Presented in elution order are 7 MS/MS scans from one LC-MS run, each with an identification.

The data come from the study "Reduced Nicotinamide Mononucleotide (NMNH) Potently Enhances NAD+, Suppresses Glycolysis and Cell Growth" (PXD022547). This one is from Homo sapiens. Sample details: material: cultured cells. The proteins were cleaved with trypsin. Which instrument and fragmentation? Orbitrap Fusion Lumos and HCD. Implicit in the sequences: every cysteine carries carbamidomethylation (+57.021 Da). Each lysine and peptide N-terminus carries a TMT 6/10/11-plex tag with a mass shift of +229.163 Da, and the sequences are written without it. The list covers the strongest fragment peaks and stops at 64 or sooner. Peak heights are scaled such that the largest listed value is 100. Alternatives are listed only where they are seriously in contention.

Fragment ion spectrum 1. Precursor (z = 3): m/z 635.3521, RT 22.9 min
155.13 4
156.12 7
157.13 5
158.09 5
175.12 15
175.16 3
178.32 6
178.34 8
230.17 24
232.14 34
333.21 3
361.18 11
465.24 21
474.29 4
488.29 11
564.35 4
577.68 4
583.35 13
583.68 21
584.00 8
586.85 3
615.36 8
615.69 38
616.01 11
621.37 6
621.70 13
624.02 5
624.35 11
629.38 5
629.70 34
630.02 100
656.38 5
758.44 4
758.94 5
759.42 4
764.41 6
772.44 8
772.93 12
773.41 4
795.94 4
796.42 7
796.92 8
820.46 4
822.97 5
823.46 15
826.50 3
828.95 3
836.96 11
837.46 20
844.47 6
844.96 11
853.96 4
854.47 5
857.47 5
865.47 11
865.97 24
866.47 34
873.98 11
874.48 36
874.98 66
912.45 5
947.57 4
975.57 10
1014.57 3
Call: MKQEPVRSEEGR
Assignment confidence: highly likely, 90%
Other possibilities: none
Mass error: -0.3 ppm
Matched intensity: 25%
Cleavages seen: 4 of 11
Observed mass: 1903.034 Da
Annotation: y1-NH3 158.09, y1 175.12, whole tag 230.17, y2 232.14, a1 333.21, y3 361.18, y8^2+ 465.24, b4^2+ 488.29, b9^2+ 772.44, b9^2+ isotope 772.93, b10^2+ 836.96, b10^2+ isotope 837.46, b11^2+ 865.47, y8-NH3 912.45, a4 947.57, b4 975.57

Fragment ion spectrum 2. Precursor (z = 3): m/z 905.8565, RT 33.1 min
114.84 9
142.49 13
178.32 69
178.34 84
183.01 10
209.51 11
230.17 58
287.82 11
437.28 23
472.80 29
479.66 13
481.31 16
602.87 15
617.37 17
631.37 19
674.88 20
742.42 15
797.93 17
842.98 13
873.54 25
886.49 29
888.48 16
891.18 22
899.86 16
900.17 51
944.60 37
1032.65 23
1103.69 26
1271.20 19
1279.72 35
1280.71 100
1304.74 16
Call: KTGQAPGYSYTAANKNK
Assignment confidence: almost certain, 99%
Other possibilities: none
Mass error: -1.8 ppm
Matched intensity: 42%
Cleavages seen: 8 of 16
Observed mass: 2714.548 Da
Annotation: whole tag 230.17, b4^2+ 437.28, b5^2+ 472.80, y4^2+ 481.31, y7^2+ 602.87, b8^2+ 631.37, b9^2+ 674.88, b11-H2O^2+ 797.93, b4 873.54, y12^2+ 886.49, parent-H2O^3+ 899.86, parent-NH3^3+ 900.17, y5 1032.65, y6 1103.69

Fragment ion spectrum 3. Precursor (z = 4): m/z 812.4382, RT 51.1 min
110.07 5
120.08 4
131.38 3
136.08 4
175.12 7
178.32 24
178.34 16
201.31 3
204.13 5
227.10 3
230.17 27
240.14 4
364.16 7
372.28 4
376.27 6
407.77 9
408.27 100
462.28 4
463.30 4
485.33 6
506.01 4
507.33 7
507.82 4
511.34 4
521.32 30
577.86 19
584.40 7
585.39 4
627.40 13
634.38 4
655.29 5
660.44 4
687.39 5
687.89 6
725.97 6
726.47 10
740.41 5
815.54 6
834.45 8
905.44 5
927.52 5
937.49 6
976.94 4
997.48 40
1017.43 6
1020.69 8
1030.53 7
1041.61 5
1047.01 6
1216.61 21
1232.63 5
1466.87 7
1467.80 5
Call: KLDPEIVPEEKDCGDAEGNSK
Assignment confidence: highly likely, 90%
Other possibilities: none
Mass error: -0.7 ppm
Matched intensity: 55%
Cleavages seen: 8 of 20
Observed mass: 3245.724 Da
Annotation: PE internal 227.10, whole tag 230.17, y1 376.27, b3^2+ 408.27, y2 463.30, b5^2+ 521.32, b6^2+ 577.86, b7^2+ 627.40, y4 634.38, b3 815.54, y6 834.45, y14^2+ 997.48, y15^2+ 1047.01, y18^2+ 1216.61

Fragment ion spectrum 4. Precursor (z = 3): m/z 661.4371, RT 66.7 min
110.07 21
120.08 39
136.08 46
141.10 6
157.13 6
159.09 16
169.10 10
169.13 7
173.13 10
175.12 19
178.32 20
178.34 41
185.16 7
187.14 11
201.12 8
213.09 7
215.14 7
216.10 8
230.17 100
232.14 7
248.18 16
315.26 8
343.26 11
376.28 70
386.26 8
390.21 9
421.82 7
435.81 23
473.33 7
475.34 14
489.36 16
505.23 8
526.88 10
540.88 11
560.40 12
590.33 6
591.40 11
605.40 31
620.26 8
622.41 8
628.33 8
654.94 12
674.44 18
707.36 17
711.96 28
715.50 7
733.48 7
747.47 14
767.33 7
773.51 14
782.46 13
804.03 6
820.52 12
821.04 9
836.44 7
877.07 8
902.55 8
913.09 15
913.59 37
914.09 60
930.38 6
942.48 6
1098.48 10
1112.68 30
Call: LGLKPLEVNAIK
Assignment confidence: almost certain, 99%
Other possibilities: none
Mass error: -0.7 ppm
Matched intensity: 40%
Cleavages seen: 8 of 11
Observed mass: 1981.289 Da
Annotation: whole tag 230.17, a1 315.26, b1 343.26, y1 376.28, b4^2+ 435.81, y2 489.36, b6^2+ 540.88, y3 560.40, b7^2+ 605.40, b8^2+ 654.94, y4 674.44, b9^2+ 711.96, b10^2+ 747.47, y5 773.51, b11^2+ 804.03, y11^2+ 820.52, y6 902.55, y8 1112.68

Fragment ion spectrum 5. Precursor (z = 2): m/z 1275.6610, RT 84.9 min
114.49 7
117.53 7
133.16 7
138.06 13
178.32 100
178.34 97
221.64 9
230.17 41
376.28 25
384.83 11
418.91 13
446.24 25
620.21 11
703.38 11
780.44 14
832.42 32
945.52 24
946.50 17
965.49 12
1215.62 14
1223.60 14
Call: TDGTVEIYNLSANYFQEK
Assignment confidence: highly likely, 90%
Other possibilities: none
Mass error: +0.8 ppm
Matched intensity: 39%
Cleavages seen: 7 of 17
Observed mass: 2549.307 Da
Annotation: whole tag 230.17, y1 376.28, b2 446.24, b5 703.38, y4 780.44, b6 832.42, b7 945.52, y14-NH3^2+ 965.49, y8 1215.62

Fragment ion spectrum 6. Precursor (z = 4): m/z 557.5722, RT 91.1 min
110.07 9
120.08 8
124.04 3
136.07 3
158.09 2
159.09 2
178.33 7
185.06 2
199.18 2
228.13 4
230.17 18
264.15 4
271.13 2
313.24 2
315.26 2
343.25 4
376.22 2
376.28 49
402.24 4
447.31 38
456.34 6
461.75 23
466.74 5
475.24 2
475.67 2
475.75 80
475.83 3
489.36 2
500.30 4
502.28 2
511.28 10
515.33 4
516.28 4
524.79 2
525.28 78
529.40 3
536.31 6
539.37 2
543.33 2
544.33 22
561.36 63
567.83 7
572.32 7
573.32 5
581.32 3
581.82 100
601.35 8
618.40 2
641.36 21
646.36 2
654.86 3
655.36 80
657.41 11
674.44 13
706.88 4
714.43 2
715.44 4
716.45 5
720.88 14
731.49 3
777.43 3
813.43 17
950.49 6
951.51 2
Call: AQATPDHVLFMLLNAK
Assignment confidence: almost certain, 99%
Other possibilities: none
Mass error: -0.2 ppm
Matched intensity: 78%
Cleavages seen: 12 of 15
Observed mass: 2226.260 Da
Annotation: imm(H) 110.07, imm(F) 120.08, LN internal 228.13, whole tag 230.17, y1 376.28, y2 447.31, b7-H2O^2+ 466.74, b7^2+ 475.75, b3 500.30, b8-H2O^2+ 516.28, b8^2+ 525.28, y3-NH3 544.33, y3 561.36, b9^2+ 581.82, b4 601.35, b10-H2O^2+ 646.36, b10^2+ 655.36, y4-NH3 657.41, y4 674.44, b11^2+ 720.88, b6 813.43, b7 950.49

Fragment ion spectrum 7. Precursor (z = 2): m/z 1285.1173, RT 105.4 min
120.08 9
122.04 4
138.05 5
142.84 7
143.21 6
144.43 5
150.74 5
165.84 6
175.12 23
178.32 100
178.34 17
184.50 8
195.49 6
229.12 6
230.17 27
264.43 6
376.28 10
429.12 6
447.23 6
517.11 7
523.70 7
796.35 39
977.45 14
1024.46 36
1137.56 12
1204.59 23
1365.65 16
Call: GCFSDLDLIDNLGPAMMLSDR
Assignment confidence: highly likely, 90%
Other possibilities: none
Mass error: -1.0 ppm
Matched intensity: 50%
Cleavages seen: 7 of 20
Observed mass: 2568.220 Da
Annotation: imm(F) 120.08, y1 175.12, whole tag 230.17, b2 447.23, b5 796.35, y9 977.45, b7 1024.46, b8 1137.56, y11 1204.59, b10 1365.65